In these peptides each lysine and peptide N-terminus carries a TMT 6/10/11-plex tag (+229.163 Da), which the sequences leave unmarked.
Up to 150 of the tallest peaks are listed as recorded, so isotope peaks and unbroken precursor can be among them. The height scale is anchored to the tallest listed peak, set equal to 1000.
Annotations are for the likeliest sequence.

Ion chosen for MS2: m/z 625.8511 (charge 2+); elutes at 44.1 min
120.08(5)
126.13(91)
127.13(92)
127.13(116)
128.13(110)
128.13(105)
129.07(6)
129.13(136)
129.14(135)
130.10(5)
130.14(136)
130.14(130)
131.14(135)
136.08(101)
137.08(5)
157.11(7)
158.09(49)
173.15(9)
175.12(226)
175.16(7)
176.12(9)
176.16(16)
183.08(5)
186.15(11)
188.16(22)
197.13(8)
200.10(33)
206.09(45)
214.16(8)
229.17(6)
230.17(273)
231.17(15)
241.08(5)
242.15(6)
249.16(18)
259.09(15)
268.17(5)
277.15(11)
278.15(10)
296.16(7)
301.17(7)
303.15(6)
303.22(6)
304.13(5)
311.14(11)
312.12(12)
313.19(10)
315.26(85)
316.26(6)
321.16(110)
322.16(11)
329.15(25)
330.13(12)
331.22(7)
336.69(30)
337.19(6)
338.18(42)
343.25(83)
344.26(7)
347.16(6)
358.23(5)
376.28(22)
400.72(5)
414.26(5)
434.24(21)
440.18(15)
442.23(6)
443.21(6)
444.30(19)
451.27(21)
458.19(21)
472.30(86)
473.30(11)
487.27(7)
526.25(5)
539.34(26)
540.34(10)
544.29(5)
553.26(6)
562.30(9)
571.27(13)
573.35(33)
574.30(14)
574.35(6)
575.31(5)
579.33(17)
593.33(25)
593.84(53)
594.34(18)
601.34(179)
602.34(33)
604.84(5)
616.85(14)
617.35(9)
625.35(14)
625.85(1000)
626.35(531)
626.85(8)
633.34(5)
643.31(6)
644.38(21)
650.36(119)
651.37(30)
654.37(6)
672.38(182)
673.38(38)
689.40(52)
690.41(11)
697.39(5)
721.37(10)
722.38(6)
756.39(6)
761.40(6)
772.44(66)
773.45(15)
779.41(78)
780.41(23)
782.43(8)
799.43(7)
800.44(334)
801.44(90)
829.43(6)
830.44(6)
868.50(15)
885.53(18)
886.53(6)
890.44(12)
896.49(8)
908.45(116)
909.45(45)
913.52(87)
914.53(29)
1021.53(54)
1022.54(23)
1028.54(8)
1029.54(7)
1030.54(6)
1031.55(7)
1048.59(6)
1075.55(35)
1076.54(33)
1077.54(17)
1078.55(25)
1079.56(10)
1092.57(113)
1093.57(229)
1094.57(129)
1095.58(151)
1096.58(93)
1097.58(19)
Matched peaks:
175.12: y1+
338.18: y2+
451.27: y3+
579.33: y4+
650.36: y5+
779.41: y6+
908.45: y7+
343.25: b1+
472.30: b2+
601.34: b3+
672.38: b4+
800.44: b5+
913.52: b6+
157.11: y1-H2O+
158.09: y1-NH3+
321.16: y2-NH3+
434.24: y3-NH3+
562.30: y4-NH3+
633.34: y5-NH3+
761.40: y6-H2O+
890.44: y7-H2O+
654.37: b4-H2O+
782.43: b5-H2O+
896.49: b6-NH3+
315.26: a1+
444.30: a2+
573.35: a3+
644.38: a4+
772.44: a5+
885.53: a6+
616.85: p-H2O++
625.85: p++
200.10: internal AQ
214.16: internal QI-CO
241.08: internal EE-H2O
242.15: internal QI
249.16: internal IY-CO
259.09: internal EE
277.15: internal IY
311.14: internal EAQ-H2O
312.12: internal EEA-H2O
313.19: internal AQI
329.15: internal EAQ
330.13: internal EEA
442.23: internal EAQI
458.19: internal EEAQ
136.08: immonium Y
230.17: tag ion
126.13: tag reporter
127.13: tag reporter
127.13: tag reporter
128.13: tag reporter
128.13: tag reporter
129.13: tag reporter
129.14: tag reporter
130.14: tag reporter
130.14: tag reporter
131.14: tag reporter
137.08: immonium Y M+1
176.12: y1+ M+1
231.17: tag ion M+1
316.26: a1+ M+1
322.16: y2-NH3+ M+1
344.26: b1+ M+1
473.30: b2+ M+1
574.35: a3+ M+1
602.34: b3+ M+1
617.35: p-H2O++ M+1
626.35: p++ M+1
626.85: p++ M+2
651.37: y5+ M+1
673.38: b4+ M+1
773.45: a5+ M+1
780.41: y6+ M+1
801.44: b5+ M+1
886.53: a6+ M+1
909.45: y7+ M+1
914.53: b6+ M+1
Suggested sequence: IEEAQIYR (0.99)
PTMs: only the fixed ones
Share of listed intensity explained: 78%
Organism: Drosophila melanogaster
Measured neutral mass: 1249.688 Da

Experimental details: The sample is from Drosophila melanogaster. Recorded for this sample: run type: fraction series; strain: w1118; material: thorax (skeletal muscle), male; mixed conditions: age 1 week and 8 weeks; fraction: 9. Digest: trypsin. Spectra were acquired by HCD fragmentation; the instrument was Orbitrap Fusion.